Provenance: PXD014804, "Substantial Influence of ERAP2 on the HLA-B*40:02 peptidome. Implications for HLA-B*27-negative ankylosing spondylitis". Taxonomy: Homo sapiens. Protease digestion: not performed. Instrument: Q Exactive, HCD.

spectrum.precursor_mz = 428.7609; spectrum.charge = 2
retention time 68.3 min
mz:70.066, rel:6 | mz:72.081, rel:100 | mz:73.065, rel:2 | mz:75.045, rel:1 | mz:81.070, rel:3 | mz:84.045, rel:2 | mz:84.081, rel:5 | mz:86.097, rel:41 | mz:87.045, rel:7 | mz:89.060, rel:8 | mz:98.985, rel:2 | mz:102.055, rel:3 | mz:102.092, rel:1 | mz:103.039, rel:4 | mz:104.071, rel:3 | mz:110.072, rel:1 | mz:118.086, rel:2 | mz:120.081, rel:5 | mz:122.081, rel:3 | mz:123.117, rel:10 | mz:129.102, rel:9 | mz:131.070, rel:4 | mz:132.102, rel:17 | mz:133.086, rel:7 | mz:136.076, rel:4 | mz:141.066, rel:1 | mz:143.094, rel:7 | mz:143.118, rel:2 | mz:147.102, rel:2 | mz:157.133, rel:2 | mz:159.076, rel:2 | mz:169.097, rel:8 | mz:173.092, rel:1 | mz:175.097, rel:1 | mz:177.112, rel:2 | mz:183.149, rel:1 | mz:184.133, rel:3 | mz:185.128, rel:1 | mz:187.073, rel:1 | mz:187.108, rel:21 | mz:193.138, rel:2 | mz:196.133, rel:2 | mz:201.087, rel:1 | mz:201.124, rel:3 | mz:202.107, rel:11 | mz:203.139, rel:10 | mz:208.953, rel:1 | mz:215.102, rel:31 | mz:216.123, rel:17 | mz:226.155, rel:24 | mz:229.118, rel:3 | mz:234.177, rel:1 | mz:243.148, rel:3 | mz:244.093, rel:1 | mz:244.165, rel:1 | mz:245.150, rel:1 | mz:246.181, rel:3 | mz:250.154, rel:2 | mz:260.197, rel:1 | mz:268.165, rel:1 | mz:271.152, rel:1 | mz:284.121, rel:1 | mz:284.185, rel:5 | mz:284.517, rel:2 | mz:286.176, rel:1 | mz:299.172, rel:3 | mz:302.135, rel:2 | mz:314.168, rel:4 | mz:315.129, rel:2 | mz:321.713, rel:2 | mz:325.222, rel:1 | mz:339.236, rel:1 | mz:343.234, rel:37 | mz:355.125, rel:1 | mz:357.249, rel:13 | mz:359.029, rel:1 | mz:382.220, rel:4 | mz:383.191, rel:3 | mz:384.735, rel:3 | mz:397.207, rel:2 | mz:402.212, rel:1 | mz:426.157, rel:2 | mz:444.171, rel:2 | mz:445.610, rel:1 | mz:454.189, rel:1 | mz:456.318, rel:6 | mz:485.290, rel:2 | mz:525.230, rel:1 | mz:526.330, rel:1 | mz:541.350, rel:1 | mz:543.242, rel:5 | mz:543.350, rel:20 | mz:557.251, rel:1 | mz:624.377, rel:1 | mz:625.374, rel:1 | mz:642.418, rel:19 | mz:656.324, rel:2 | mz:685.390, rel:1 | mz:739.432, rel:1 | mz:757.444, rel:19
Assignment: VDVSVPKL [55%] or VDVSLPKV [35%]
Measured neutral mass: 855.507 Da
Fragment matches for the first candidate: 72.081 = imm(V), 86.097 = imm(L/I), 215.102 = b2+, 226.155 = int PK, 187.108 = a2+, 543.350 = y5+, 642.418 = y6+, 757.444 = y7+, 132.102 = y1+, 357.249 = y3+, 456.318 = y4+, 70.066 = imm(P), 84.081 = imm(K-NH3), 314.168 = b3+, 383.191 = b4-H2O+, 321.713 = y6++, 302.135 = int DVS, 284.121 = int DVS-H2O, 286.176 = a3+, 339.236 = y3-H2O+, 260.197 = y2+, 325.222 = int VPK, 739.432 = y7-H2O+